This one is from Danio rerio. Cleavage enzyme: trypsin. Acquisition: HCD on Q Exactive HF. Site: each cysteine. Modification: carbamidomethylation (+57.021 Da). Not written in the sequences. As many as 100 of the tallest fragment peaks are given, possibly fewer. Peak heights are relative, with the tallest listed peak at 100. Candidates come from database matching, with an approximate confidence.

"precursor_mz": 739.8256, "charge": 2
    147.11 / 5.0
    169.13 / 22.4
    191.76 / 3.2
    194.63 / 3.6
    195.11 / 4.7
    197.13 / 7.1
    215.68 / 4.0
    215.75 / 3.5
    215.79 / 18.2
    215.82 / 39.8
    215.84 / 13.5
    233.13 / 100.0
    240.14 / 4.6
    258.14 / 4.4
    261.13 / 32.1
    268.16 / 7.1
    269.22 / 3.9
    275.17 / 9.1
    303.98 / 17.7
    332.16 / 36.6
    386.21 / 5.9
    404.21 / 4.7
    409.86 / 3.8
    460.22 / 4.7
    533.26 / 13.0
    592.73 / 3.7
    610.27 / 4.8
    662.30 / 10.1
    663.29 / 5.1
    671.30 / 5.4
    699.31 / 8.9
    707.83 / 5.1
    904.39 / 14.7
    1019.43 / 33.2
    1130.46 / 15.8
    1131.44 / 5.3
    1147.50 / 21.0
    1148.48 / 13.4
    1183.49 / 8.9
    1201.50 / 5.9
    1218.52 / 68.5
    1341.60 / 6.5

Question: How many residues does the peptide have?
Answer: The peptide has 12 residues.

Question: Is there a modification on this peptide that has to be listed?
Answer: Yes. Modification entry: oxidation on M1.

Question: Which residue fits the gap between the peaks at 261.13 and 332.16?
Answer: The match is alanine (A): gap 71.03, residue mass 71.04.

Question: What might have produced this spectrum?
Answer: M(+15.99)IAQDNQEEEQK (99%)

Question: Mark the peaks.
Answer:
mz,ion
233.13,a2
1218.52,y10
332.16,b3
1019.43,y8
261.13,b2
1130.46,y9-NH3
533.26,y4
662.30,y5
275.17,y2
197.13,b2-CH4SO
268.16,b3-CH4SO
1201.50,y10-NH3
386.21,y3-H2O
147.11,y1
460.22,b4
404.21,y3
258.14,y2-NH3

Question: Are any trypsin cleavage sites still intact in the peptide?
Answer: It has none.

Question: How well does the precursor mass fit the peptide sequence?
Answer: Computed m/z 739.8250, giving +0.8 ppm error.